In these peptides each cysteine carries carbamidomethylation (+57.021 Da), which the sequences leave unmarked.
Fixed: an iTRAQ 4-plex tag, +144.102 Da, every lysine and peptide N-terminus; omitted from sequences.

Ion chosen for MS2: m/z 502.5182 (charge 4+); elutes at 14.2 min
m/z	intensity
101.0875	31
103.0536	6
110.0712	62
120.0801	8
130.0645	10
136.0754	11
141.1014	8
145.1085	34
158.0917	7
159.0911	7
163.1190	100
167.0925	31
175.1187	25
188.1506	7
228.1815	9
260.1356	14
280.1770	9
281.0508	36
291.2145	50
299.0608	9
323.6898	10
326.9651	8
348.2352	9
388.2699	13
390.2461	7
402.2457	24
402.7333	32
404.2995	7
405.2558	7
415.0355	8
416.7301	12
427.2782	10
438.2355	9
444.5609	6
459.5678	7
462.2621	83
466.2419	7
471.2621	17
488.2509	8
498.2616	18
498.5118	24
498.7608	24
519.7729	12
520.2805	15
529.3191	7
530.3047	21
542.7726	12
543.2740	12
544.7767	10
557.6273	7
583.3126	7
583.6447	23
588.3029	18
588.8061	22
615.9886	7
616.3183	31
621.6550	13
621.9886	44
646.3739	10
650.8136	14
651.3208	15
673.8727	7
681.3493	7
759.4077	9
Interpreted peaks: 175.1187 y1, 466.2419 y3, 651.3208 y5, 462.2621 y6^2, 519.7729 y7^2, 588.3029 y8^2, 681.3493 y9^2, 583.3126 y11^3, 260.1356 b1, 646.3739 b3, 323.6898 b3^2, 416.7301 b4^2, 542.7726 b6^2, 158.0917 y1-NH3, 498.2616 p-NH3^4, 110.0712 H immonium, 136.0754 Y immonium, 159.0911 W immonium, 145.1085 cleaved tag, 498.5118 p-NH3^4 iso1, 498.7608 p-NH3^4 iso2, 543.2740 b6^2 iso1, 588.8061 y8^2 iso1
Rank 1: DKNWHDKGQQYR - 0.99
PTMs: only the fixed ones
Precursor mass error: -0.5 ppm
Intensity explained: 39%
Bonds covered: 8 of 11
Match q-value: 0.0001
Protein match: Apolipoprotein L1 (APOL1, O14791)
Measured neutral mass: 2006.044 Da
Residues the ladder does not order: K2-N3, G8-Q9, Q10-Y11

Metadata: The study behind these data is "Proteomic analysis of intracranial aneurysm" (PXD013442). Species sampled: Homo sapiens. Experimental condition: material: brain vessel tissue; groups in itraq mix: control and three intracranial aneurysm subgroups (pooled). Protease used: trypsin. Instrument: LTQ Orbitrap (fragmentation by HCD).